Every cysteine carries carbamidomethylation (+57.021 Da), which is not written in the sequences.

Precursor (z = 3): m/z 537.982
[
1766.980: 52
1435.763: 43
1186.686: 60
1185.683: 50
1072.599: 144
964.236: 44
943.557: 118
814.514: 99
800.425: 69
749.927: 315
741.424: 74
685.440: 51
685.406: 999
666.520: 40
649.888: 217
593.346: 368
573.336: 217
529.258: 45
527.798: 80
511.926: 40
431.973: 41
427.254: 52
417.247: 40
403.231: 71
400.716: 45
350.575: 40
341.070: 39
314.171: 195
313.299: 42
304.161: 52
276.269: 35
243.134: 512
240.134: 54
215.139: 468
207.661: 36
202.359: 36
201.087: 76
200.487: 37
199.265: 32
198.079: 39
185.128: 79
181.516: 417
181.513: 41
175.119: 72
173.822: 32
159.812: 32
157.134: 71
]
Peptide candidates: {"LEALLEEKLGLVER": "high"}
Molecular formula: C72H126N18O23
Explained intensity: 74%
Backbone bonds with an ion: 11 of 13
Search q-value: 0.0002
From protein: Translin-associated factor X-interacting protein 1 N-terminal domain-containing protein (CHLRE_10g441900v5, A0A2K3DAK4)
Protein positions: 103-116
Taxon: Chlamydomonas reinhardtii
Peak annotations: 157.134 = internal AL-CO | 175.119 = y1 | 185.128 = internal AL | 201.087 = internal EA | 215.139 = a2 | 243.134 = b2 | 304.161 = y2 | 314.171 = b3 | 403.231 = y3 | 427.254 = b4 | 527.798 = y9-H2O++ | 573.336 = y5 | 593.346 = y10++ | 649.888 = y11++ | 685.406 = y12++ | 749.927 = y13++ | 814.514 = y7 | 943.557 = y8 | 1072.599 = y9 | 1185.683 = y10 | 1186.686 = y10 isotope

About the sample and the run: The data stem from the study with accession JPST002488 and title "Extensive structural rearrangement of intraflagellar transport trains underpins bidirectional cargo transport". Organism(s): Chlamydomonas reinhardtii. The sample: strain: CC-4422 (dhc1b-3, mt+); genotype: dhc1b-3 temperature-sensitive dynein-2 heavy chain mutant; material: cilia; treatment: 34 °C for 10 hours, in situ DSSO cross-linking; medium: Tris-acetate-phosphate (TAP); extract: DSSO cross-linked peptides, size exclusion chromatography fraction; fraction: SEC C4. The peptides come from proteins digested with trypsin. Tandem mass spectra were obtained on Orbitrap Eclipse.